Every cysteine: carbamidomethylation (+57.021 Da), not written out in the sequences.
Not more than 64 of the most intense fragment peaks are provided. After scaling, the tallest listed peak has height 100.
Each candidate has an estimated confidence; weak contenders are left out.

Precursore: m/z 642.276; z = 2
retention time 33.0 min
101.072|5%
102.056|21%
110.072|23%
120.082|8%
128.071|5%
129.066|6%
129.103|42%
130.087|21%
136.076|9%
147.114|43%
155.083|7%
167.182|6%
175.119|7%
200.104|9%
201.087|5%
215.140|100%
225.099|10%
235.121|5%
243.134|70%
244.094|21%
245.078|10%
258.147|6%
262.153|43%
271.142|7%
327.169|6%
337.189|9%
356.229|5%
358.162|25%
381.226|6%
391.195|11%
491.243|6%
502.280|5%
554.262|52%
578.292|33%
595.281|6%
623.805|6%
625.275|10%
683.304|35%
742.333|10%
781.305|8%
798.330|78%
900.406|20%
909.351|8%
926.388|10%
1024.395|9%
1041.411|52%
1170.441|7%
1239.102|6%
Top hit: LEDQN(deam)EYESR (confidence 0.99)
Theoretical neutral mass: 1282.5313 Da; Explained intensity: 64%; Bonds covered: 9 of 9; Protein match: Oxysterol-binding protein-related protein 9 (OSBPL9, Q96SU4); Position in protein: 657-666; Taxon: Homo sapiens; Measured neutral mass: 1282.537 Da; Residues the ladder does not order: none
Annotated peaks: a2+ = 215.140; y6+ = 798.330; b2+ = 243.134; y8+ = 1041.411; y4+ = 554.262; y2+ = 262.153; y5+ = 683.304; b3+ = 358.162; internal DQ = 244.094; E immonium = 102.056; y3+ = 391.195; y7+ = 926.388; internal ED = 245.078; Y immonium = 136.076; y8-NH3+ = 1024.395; y7-NH3+ = 909.351; y6-NH3+ = 781.305; y1+ = 175.119; y9+ = 1170.441; Q immonium = 101.072

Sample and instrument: Sample from Homo sapiens. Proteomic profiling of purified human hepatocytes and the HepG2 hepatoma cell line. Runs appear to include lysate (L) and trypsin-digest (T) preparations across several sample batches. Proteolysis was carried out with trypsin. Fragmentation | HCD.